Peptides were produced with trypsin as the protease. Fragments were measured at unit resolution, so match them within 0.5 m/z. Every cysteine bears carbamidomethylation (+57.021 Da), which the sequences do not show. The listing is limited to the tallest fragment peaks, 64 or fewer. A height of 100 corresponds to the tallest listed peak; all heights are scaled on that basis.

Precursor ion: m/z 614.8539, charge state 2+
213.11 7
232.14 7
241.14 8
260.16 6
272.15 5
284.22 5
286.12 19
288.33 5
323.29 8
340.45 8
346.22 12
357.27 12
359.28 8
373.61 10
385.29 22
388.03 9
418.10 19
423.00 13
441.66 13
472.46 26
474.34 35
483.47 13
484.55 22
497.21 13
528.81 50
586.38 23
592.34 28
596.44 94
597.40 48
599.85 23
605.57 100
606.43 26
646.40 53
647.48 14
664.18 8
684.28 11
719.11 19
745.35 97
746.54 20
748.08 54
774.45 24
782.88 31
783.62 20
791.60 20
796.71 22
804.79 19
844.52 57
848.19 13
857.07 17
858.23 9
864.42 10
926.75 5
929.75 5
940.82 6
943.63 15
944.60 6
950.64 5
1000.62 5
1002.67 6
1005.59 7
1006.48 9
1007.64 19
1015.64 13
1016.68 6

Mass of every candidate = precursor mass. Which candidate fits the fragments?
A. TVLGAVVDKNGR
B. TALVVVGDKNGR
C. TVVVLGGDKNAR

(B)
Matched b and y ions by option: 4 for A, 15 for B and 2 for C.

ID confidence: very high
Fragment matches: y2 (232.14), b3 (286.12), y3 (346.22), a4 (357.27), b4 (385.29), y8++ (423.00), y9++ (472.46), y4 (474.34), y10++ (528.81), parent-H2O++ (605.57), y6 (646.40), y6 iso1 (647.48), y7 (745.35), y7 iso1 (746.54), y8 (844.52), y9 (943.63), y9 iso1 (944.60)